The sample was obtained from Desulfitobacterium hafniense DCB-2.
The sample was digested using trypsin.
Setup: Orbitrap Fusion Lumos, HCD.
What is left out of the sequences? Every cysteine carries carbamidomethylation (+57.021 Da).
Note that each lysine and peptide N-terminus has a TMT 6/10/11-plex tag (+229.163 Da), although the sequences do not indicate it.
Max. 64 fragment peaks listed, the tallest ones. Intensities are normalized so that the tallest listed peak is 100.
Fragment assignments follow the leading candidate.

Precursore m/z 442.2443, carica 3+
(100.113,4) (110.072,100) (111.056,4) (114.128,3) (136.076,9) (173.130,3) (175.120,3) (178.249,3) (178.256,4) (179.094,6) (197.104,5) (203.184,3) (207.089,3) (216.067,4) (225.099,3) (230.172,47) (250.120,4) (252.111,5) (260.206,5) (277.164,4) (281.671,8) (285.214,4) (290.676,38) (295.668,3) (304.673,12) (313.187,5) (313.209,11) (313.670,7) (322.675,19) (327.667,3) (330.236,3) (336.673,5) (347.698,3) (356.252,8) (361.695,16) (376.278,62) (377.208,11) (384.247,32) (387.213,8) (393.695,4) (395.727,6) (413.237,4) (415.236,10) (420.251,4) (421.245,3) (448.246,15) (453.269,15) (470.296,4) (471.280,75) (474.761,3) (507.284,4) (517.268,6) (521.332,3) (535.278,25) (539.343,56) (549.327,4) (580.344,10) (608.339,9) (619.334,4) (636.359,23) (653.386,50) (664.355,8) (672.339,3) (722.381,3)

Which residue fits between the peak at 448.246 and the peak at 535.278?
Taking the difference yields 87.032, in agreement with serine (S), residue mass 87.032.

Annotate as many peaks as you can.
376.278 -> y(1) +K | 539.343 -> y(2) +Y | 653.386 -> y(3) +N | 395.727 -> y(4)^2+ +H | 474.761 -> y(6)^2+ +AS | 377.208 -> b(1) +M[Oxidation] | 448.246 -> b(2) +A | 535.278 -> b(3) +S | 672.339 -> b(4) +H | 336.673 -> b(4)^2+ | 393.695 -> b(5)^2+ +N | 521.332 -> y(2)-18 | 636.359 -> y(3)-17 | 387.213 -> y(4)-17^2+ | 384.247 -> b(2)-64 | 471.280 -> b(3)-64 | 517.268 -> b(3)-18 | 608.339 -> b(4)-64 | 327.667 -> b(4)-18^2+ | 722.381 -> b(5)-64 | 420.251 -> a(2) | 507.284 -> a(3) | 197.104 -> int. SH-28 | 207.089 -> int. SH-18 | 225.099 -> int. SH | 252.111 -> int. HN | 110.072 -> imm H | 136.076 -> imm Y | 230.172 -> whole tag

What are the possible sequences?
M[Oxidation]ASHNYK (firm)

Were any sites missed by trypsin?
Missed cleavages: none.

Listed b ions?
b1, b2, b3, b4 and b5.

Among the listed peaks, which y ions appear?
y1, y2, y3, y4 and y6.

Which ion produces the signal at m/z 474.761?
The peak at m/z 474.761 comes from y(6)^2+, that is, the last 6 residues (ASHNYK), charge 2+.